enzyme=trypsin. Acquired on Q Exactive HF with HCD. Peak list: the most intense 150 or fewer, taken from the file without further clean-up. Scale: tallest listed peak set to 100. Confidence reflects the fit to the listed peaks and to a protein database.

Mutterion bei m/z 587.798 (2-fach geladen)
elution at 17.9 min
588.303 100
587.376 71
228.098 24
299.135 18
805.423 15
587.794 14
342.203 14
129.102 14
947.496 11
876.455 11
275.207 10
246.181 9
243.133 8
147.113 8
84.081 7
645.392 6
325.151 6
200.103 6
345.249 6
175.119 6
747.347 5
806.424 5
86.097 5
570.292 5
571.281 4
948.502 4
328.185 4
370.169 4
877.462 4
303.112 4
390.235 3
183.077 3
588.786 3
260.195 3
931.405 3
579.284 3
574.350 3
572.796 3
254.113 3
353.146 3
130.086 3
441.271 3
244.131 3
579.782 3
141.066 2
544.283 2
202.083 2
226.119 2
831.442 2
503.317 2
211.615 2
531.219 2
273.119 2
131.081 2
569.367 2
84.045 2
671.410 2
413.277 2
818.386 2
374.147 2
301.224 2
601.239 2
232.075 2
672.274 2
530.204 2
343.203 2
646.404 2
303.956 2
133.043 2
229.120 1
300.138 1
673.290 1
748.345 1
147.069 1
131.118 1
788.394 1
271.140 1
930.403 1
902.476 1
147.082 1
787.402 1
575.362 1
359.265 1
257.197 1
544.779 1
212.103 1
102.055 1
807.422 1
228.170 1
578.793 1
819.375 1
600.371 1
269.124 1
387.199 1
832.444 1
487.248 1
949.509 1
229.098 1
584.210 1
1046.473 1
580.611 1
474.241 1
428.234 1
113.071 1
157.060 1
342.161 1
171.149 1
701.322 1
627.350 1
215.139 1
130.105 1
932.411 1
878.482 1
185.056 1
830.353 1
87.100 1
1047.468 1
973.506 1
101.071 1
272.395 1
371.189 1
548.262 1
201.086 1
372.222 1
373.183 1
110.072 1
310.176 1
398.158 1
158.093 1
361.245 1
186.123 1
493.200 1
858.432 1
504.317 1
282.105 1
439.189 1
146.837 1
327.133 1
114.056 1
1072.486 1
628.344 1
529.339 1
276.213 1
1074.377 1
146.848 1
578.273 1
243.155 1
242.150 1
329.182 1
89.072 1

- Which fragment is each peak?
  175.119 → y1
645.392 → y5
805.423 → y6
876.455 → y7
544.283 → y9(2+)
299.135 → b3
370.169 → b4
530.204 → b5
158.093 → y1-17
787.402 → y6-18
788.394 → y6-17
487.248 → y8-17(2+)
282.105 → b3-17
353.146 → b4-17
271.140 → a3
578.793 → precursor-18(2+)
579.284 → precursor-17(2+)
587.794 → precursor(2+)
133.043 → imm. C(cam)
300.138 → b3 13C
544.779 → y9(2+) 13C
579.782 → precursor-17(2+) 13C
806.424 → y6 13C
807.422 → y6 13C2
877.462 → y7 13C

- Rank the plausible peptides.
  SPNAC[Carbamidomethyl]RRTGR
Reliability: 98%

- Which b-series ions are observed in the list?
  b3, b4 and b5.